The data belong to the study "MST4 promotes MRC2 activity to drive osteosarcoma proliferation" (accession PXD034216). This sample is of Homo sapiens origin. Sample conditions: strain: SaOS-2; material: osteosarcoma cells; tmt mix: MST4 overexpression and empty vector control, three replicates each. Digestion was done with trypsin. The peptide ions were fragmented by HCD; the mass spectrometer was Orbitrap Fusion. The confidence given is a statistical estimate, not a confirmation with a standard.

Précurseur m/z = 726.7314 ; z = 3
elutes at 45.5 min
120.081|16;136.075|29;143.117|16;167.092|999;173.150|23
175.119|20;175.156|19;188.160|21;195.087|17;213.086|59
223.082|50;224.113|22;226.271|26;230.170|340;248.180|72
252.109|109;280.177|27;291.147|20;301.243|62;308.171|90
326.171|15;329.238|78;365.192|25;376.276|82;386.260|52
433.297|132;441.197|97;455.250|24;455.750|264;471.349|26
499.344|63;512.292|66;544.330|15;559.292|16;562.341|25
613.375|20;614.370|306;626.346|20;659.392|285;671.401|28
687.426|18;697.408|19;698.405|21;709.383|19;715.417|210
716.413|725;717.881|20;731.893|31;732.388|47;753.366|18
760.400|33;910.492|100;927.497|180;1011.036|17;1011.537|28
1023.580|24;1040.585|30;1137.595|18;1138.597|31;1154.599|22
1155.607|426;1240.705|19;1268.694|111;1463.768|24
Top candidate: (tmt)-VGIDTPDIDIH(cam)GPEGK(tmt)
Conf.: good
Modified residues: a TMT 6/10/11-plex tag on the N-terminus, carbamidomethylation on H11 and a TMT 6/10/11-plex tag on K16
Elemental formula: C90[13C]8H158N22[15N]2O31
Neutral mass: 2177.172 Da
Stretches of unproven order: P6-D7
Fragment annotation: 213.086 is int PD | 224.113 is int H(cam)G-28 | 230.170 is tag ion | 252.109 is int H(cam)G | 280.177 is int IH(cam)-28 | 301.243 is a1 | 308.171 is int IH(cam) | 326.171 is int PDI | 329.238 is b1 | 365.192 is int IH(cam)G | 376.276 is y1 | 386.260 is b2 | 433.297 is y2 | 441.197 is int PDID | 455.750 is y6^2 | 471.349 is a3 | 499.344 is b3 | 512.292 is y7^2 | 544.330 is y3-18 | 562.341 is y3 | 614.370 is b4 | 626.346 is y9^2 | 659.392 is y4 | 687.426 is a5 | 697.408 is b5-18 | 698.405 is y5-18 | 715.417 is b5 | 716.413 is y5 | 731.893 is b11^2 | 732.388 is y11^2 | 760.400 is b12^2 | 910.492 is y6 | 927.497 is b7 | 1023.580 is y7 | 1040.585 is b8 | 1137.595 is b9-18 | 1138.597 is y8 | 1155.607 is b9 | 1240.705 is a10 | 1268.694 is b10 | 1463.768 is y11